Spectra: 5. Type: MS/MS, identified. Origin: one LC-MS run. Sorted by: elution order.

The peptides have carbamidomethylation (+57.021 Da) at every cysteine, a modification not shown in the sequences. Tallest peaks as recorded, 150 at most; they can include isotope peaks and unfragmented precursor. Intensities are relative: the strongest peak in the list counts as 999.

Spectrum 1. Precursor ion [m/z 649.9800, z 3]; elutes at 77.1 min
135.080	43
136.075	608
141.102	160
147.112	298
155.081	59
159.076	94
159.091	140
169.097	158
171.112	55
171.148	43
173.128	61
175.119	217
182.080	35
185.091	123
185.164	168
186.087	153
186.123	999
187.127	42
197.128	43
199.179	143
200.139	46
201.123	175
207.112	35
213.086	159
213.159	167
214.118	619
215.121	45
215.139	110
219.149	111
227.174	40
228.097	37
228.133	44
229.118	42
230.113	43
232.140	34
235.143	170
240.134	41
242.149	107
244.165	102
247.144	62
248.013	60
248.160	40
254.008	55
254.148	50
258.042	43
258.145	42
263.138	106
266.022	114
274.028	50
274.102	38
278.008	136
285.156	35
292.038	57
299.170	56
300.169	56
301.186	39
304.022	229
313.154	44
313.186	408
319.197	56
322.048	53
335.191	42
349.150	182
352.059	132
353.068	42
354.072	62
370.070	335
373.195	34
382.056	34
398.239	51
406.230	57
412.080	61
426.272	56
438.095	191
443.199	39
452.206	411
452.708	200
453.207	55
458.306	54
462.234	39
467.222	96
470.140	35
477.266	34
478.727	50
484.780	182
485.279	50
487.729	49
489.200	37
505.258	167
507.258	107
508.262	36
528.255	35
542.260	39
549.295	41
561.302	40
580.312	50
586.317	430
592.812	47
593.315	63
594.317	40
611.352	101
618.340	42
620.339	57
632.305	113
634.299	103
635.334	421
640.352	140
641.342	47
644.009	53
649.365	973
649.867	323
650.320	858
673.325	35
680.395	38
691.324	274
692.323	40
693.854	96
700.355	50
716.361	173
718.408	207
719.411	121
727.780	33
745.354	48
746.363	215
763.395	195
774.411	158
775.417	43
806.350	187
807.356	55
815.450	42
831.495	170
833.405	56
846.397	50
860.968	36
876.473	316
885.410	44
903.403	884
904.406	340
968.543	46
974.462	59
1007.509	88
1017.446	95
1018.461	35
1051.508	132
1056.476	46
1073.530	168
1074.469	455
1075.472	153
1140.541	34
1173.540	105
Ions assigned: 147.11 y1 +K; 248.16 y2 +T; 319.20 y3 +A; 505.26 y5 +GE; 634.30 y6 +E; 691.32 y7 +G; 806.35 y8 +D; 903.40 y9 +P; 452.21 y9²⁺; 1017.45 y10 +N; 1074.47 y11 +G; 1173.54 y12 +V; 214.12 b2 +NV; 313.19 b3 +V; 426.27 b4 +L; 611.35 b6 +GQ; 774.41 b7 +Y; 301.19 y3-H2O; 443.20 y9-H2O²⁺; 186.12 a2; 299.17 internal LGQ; 349.15 internal GQY; 398.24 internal VLGQ; 462.23 internal LGQY; 136.08 imm(Y); 187.13 a2 M+1; 215.12 b2 M+1; 452.71 y9²⁺ M+1; 453.21 y9²⁺ M+2; 692.32 y7 M+1; 775.42 b7 M+1; 807.36 y8 M+1; 904.41 y9 M+1; 1075.47 y11 M+1
Candidate peptides:
* NVVLGQYVGNPDGEGEATK selected as M+1 (85%)
* none of these (15%)
Modified residues: none
Calculated mass: 1945.9381 Da
Species: Homo sapiens

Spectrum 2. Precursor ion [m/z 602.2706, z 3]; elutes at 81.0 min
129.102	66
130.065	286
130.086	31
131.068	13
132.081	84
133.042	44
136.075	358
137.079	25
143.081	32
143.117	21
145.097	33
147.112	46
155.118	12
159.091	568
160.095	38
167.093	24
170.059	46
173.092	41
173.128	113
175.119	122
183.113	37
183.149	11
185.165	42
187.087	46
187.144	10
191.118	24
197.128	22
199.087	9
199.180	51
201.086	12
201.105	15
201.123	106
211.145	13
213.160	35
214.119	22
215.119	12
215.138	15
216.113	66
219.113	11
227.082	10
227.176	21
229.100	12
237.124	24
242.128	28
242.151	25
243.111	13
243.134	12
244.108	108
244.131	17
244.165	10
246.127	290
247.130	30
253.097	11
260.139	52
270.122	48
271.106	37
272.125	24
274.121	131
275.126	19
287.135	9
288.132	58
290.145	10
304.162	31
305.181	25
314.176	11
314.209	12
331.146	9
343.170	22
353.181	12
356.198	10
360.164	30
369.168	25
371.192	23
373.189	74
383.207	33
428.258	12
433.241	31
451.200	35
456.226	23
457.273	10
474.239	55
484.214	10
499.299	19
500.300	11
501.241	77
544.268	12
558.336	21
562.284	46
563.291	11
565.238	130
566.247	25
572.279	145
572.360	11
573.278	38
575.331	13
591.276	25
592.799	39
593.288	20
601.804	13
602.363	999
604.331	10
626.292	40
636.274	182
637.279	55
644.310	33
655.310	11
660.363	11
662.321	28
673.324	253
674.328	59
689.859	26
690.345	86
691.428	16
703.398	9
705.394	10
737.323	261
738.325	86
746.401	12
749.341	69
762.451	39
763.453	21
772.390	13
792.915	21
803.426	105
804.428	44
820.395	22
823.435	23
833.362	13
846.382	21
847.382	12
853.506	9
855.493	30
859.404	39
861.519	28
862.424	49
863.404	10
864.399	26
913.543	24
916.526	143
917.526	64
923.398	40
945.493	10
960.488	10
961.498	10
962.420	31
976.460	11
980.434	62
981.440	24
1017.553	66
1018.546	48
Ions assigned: 175.12 y1 +R; 304.16 y2 +E; 451.20 y3 +M[Oxidation]; 565.24 y4 +N; 636.27 y5 +A; 737.32 y6 +T; 369.17 y6²⁺; 923.40 y7 +W; 980.43 y8 +G; 274.12 b2 +CI; 373.19 b3 +V; 474.24 b4 +T; 662.32 b6 +ST; 287.14 y2-NH3; 501.24 y4-CH4SO; 572.28 y5-CH4SO; 673.32 y6-CH4SO; 360.16 y6-H2O²⁺; 859.40 y7-CH4SO; 962.42 y8-H2O; 456.23 b4-H2O; 644.31 b6-H2O; 864.40 b8-H2O; 133.04 a1; 246.13 a2; 145.10 internal TA-CO; 173.09 internal TA; 173.13 internal VT-CO; 183.11 internal VT-H2O; 185.17 internal IV-CO; 201.12 internal VT; 213.16 internal IV; 216.11 internal GW-CO; 244.11 internal GW; 260.14 internal WT-CO; 270.12 internal WT-H2O; 288.13 internal WT; 314.21 internal IVT; 136.08 imm(Y); 159.09 imm(W); 137.08 imm(Y) M+1; 160.10 imm(W) M+1; 247.13 a2 M+1; 275.13 b2 M+1; 566.25 y4 M+1; 573.28 y5-CH4SO M+1; 637.28 y5 M+1; 674.33 y6-CH4SO M+1; 738.33 y6 M+1; 981.44 y8 M+1
Candidate peptides:
* CIVTSTYGWTANM[Oxidation]ER (99%)
Modified residues: oxidation on M13
Calculated mass: 1803.7920 Da

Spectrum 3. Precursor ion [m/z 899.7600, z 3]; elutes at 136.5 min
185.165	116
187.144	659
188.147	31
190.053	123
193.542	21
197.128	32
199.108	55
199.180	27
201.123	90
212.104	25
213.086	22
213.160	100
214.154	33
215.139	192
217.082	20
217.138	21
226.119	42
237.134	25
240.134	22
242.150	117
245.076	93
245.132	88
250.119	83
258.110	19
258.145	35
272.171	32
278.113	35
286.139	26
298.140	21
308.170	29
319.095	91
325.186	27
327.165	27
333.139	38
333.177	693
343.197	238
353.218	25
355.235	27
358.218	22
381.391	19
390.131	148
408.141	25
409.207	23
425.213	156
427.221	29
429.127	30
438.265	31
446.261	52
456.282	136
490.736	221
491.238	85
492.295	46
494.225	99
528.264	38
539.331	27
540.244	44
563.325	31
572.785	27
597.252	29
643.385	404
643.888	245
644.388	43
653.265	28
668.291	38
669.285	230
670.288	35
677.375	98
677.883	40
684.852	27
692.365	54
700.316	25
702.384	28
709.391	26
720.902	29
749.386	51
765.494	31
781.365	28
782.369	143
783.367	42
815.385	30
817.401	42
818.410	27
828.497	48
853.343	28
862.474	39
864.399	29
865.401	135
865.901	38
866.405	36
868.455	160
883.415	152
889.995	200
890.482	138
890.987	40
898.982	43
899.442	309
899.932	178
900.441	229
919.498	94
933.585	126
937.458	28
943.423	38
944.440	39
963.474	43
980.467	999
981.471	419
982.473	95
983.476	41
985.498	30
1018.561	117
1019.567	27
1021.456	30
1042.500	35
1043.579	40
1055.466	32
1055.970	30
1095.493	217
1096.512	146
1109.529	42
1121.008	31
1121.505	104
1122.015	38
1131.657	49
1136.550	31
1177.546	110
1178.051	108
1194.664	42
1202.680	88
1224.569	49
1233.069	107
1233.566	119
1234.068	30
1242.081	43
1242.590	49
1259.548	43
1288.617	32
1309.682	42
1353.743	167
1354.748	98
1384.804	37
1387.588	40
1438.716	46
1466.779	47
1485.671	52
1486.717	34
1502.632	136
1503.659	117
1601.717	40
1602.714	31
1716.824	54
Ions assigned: 425.21 y3 +SYR; 540.24 y4 +D; 669.29 y5 +E; 782.37 y6 +I; 883.42 y7 +T; 980.47 y8 +P; 490.74 y8²⁺; 1095.49 y9 +D; 1387.59 y11 +EY; 1502.63 y12 +D; 1601.72 y13 +V; 943.42 y15²⁺ +HF; 1121.01 y18²⁺ +IQN; 1177.55 y19²⁺ +L; 215.14 b2 +TI; 343.20 b3 +Q; 456.28 b4 +L; 1194.66 b10; 1309.68 b11 +D; 1438.72 b12 +E; 1716.82 b14 +YD; 1136.55 b19²⁺; 865.40 y7-H2O; 1055.47 y17-H2O²⁺; 1233.07 y20-NH3²⁺; 197.13 b2-H2O; 325.19 b3-H2O; 438.27 b4-H2O; 187.14 a2; 199.11 internal PT; 213.09 internal DP; 214.15 internal IQ-CO; 217.08 internal DE-CO; 242.15 internal IQ; 245.08 internal DE; 355.24 internal IQL; 390.13 internal DEY-H2O; 408.14 internal DEY; 427.22 internal DPTI; 188.15 a2 M+1; 491.24 y8²⁺ M+1; 670.29 y5 M+1; 783.37 y6 M+1; 866.41 y7-H2O M+1; 981.47 y8 M+1; 982.47 y8 M+2; 983.48 y8 M+3; 1055.97 y17-H2O²⁺ M+1; 1121.51 y18²⁺ M+1; 1122.02 y18²⁺ M+2; 1178.05 y19²⁺ M+1; 1233.57 y20-NH3²⁺ M+1; 1234.07 y20-NH3²⁺ M+2; 1602.71 y13 M+1
Candidate peptides:
* TIQLIQNHFVDEYDPTIEDSYR selected as M+1 (90%)
Modified residues: none
Calculated mass: 2695.2766 Da

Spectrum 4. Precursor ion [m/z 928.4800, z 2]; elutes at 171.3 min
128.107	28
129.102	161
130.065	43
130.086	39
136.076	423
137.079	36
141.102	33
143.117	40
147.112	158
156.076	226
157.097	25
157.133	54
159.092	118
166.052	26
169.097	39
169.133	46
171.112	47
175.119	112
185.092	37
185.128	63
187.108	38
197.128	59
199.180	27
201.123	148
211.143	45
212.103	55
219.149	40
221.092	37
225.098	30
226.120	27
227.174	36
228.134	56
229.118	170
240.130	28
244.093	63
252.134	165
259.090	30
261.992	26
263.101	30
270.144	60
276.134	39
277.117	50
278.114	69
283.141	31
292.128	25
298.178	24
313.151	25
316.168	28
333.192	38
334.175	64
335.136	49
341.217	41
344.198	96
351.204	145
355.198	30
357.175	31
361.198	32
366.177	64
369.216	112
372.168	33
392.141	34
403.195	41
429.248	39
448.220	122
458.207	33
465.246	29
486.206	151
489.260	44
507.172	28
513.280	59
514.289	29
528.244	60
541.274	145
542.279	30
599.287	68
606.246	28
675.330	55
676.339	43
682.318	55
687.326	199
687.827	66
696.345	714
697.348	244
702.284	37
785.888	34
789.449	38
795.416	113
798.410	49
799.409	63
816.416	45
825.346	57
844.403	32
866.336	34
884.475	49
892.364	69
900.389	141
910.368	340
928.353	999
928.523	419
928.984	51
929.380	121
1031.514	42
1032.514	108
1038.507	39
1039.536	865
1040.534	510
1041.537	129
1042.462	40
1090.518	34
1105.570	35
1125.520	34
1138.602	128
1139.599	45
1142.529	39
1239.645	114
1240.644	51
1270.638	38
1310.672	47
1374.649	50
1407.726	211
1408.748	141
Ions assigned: 156.08 y1 +H; 486.21 y4 +SGW; 599.29 y5 +I; 696.35 y6 +P; 795.42 y7 +V; 1039.54 y9 +PF; 1138.60 y10 +V; 1239.65 y11 +T; 1310.67 y12 +A; 1407.73 y13 +P; 171.11 b2 +IG; 334.18 b3 +Y; 448.22 b4 +N; 816.42 b8; 316.17 b3-H2O; 528.24 b5-NH3; 798.41 b8-H2O; 799.41 b8-NH3; 143.12 a2; 141.10 internal PA-CO; 169.10 internal PA; 169.13 internal VP-CO; 197.13 internal VP; 201.12 internal TV; 211.14 internal PI; 212.10 internal NP; 221.09 internal GY; 252.13 internal PAT-H2O; 270.14 internal PAT; 278.11 internal YN; 283.14 internal NPA; 298.18 internal TVP; 335.14 internal GYN; 344.20 internal VPF; 355.20 internal PISG; 541.27 internal PISGW; 136.08 imm(Y); 159.09 imm(W); 137.08 imm(Y) M+1; 542.28 internal PISGW M+1; 697.35 y6 M+1; 1040.53 y9 M+1; 1041.54 y9 M+2; 1139.60 y10 M+1; 1240.64 y11 M+1
Candidate peptides:
* IGYNPATVPFVPISGWH selected as M+1 (90%)
Modified residues: none
Calculated mass: 1853.9465 Da
Species: Homo sapiens

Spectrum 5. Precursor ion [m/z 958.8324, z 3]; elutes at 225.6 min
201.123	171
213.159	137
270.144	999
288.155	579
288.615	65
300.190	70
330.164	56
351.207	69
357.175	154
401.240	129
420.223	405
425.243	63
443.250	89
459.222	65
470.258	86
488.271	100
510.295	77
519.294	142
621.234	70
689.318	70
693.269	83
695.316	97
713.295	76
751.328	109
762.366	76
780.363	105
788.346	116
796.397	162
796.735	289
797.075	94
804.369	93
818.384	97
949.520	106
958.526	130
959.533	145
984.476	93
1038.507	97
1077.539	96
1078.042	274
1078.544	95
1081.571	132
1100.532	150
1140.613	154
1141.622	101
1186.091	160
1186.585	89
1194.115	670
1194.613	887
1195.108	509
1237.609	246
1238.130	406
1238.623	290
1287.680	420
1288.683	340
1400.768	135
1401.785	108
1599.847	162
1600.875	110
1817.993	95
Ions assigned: 420.22 y3 +WSK; 519.29 y4 +V; 1140.61 y10; 1287.68 y11 +F; 1400.77 y12 +I; 1599.85 y14 +AQ; 1817.99 y16 +FA; 1194.12 y22²⁺; 1237.61 y23²⁺ +S; 288.16 b3 +STV; 401.24 b4 +L; 488.27 b5 +S; 270.14 b3-H2O; 470.26 b5-H2O; 201.12 internal TV; 213.16 internal VL; 300.19 internal VLS; 1141.62 y10 M+1; 1194.61 y22²⁺ M+1; 1195.11 y22²⁺ M+2; 1288.68 y11 M+1
Candidate peptides:
* STVLSPEGSAQFAAQIFGLSNHLVWSK (90%)
Modified residues: none
Calculated mass: 2873.4712 Da
Species: Homo sapiens

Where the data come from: The sample derives from Homo sapiens. Sample conditions: material: cultured cells; medium: RPMI 1640 with 10% fetal calf serum. Frag. method: HCD.